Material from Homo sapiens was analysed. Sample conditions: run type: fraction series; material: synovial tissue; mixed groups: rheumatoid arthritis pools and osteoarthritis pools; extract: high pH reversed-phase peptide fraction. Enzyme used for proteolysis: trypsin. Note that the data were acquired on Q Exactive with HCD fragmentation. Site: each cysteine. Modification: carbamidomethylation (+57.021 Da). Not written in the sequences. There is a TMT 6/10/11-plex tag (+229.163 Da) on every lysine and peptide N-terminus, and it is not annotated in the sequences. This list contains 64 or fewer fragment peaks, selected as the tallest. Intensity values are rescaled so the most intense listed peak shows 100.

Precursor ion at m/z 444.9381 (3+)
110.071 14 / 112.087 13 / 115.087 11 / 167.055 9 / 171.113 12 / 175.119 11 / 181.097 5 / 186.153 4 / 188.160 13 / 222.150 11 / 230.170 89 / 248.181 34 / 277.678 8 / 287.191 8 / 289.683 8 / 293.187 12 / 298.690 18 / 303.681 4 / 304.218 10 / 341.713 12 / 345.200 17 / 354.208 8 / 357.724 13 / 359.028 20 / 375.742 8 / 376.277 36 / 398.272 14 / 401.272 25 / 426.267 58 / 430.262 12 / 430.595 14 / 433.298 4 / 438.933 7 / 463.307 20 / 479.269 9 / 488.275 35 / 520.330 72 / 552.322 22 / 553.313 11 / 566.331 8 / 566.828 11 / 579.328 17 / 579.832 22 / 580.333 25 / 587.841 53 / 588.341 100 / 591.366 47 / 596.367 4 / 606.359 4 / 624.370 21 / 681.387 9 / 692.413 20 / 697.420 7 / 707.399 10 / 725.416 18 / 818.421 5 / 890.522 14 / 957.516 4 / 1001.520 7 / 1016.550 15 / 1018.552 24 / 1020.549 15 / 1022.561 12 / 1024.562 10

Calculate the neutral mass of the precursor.
In daltons, 1331.792, from (m/z − 1.00728) × 3.

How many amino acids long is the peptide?
It contains 9 residues.

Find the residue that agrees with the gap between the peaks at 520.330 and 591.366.
A gap of 71.036 fits alanine (A), residue mass 71.037.

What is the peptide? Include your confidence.
GRPTTAGSK, 99%

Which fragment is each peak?
mz,ion
112.087,imm. R-NH3
222.150,b2^2
230.170,intact tag
287.191,b1
376.277,y1
426.267,b2-NH3
438.933,precursor-H2O^3
463.307,y2
479.269,b8^2
520.330,y3
591.366,y4
624.370,b4-NH3
692.413,y5
725.416,b5-NH3
890.522,y7

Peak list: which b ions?
b1, b2 and b8.